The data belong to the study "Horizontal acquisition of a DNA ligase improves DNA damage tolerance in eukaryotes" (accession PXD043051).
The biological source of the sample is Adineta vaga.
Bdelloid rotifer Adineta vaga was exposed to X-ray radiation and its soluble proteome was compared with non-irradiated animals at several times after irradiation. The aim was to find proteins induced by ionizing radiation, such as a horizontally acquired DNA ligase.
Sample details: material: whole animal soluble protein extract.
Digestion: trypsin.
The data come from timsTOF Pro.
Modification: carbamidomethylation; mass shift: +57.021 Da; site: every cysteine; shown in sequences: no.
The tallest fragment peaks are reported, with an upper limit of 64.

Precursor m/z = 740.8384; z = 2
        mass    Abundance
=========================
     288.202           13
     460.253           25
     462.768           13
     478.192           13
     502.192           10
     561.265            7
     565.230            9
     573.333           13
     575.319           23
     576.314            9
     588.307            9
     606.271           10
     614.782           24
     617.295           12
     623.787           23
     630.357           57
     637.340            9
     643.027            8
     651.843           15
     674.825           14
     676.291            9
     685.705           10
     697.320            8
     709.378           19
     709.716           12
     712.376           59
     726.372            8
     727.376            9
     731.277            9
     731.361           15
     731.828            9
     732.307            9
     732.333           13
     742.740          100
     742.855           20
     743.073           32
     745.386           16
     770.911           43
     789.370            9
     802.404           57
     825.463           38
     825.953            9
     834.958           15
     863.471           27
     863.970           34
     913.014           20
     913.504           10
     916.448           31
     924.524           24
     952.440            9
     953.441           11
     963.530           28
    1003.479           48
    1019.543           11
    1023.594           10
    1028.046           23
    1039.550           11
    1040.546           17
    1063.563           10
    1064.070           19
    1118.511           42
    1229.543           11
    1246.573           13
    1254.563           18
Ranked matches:
1. SFQDSNGDGIGDIR - near certain
Cleavages seen: 11 of 13
Precursor neutral mass: 1479.662 Da
Order taken from the database: G11-D12, I13-R14
Ions assigned: 630.357: y6 | 802.404: y8 | 1003.479: y10 | 1118.511: y11 | 916.448: y9 | 460.253: y4 | 614.782: y12-H2O^2+ | 623.787: y12^2+ | 745.386: y7 | 1246.573: y12 | 478.192: b4 | 732.333: parent-NH3^2+ | 288.202: y2 | 573.333: y5 | 1229.543: y12-NH3 | 565.230: b5 | 731.828: parent-H2O^2+ | 727.376: y7-H2O | 697.320: y13^2+